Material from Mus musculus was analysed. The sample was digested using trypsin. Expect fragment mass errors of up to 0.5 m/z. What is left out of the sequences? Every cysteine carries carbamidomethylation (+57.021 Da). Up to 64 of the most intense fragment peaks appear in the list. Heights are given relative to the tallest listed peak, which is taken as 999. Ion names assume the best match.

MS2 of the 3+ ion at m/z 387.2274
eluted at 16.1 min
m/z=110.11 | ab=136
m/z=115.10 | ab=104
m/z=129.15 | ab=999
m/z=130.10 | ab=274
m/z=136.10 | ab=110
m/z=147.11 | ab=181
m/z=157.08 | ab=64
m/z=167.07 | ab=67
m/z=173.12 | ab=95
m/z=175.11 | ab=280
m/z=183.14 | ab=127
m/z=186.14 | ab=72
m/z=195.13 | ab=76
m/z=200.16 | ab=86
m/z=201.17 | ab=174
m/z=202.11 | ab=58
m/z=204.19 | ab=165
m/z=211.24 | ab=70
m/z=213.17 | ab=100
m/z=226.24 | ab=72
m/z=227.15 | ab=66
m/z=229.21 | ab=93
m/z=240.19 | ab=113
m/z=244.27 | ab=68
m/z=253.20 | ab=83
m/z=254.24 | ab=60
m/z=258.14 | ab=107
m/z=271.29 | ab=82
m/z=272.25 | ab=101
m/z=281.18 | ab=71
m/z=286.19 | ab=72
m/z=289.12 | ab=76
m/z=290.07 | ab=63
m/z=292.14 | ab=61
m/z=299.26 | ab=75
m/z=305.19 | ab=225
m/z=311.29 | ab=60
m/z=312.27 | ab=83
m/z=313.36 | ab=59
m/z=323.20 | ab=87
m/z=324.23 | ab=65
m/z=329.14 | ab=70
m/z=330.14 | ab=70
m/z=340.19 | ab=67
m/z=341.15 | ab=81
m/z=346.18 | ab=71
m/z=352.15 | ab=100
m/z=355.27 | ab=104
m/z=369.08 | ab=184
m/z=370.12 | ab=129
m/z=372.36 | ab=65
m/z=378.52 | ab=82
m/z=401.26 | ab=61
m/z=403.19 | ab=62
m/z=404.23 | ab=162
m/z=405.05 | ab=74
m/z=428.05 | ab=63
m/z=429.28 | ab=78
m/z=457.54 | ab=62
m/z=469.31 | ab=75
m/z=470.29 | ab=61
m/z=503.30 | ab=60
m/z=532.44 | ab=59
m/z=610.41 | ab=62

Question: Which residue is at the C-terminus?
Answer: K, lysine.

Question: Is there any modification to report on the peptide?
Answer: Negative.

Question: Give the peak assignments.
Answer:
y1 147.11
y2 204.19
y3 305.19
y4 404.23
y5 532.44
y1-H2O 129.15
a2 200.16

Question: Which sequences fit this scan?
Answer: KVEEAAKVTGK
Est. probability: 99%

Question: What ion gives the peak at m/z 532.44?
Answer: mz=532.44; ion=y5; description=the last 5 residues (KVTGK), charge 1+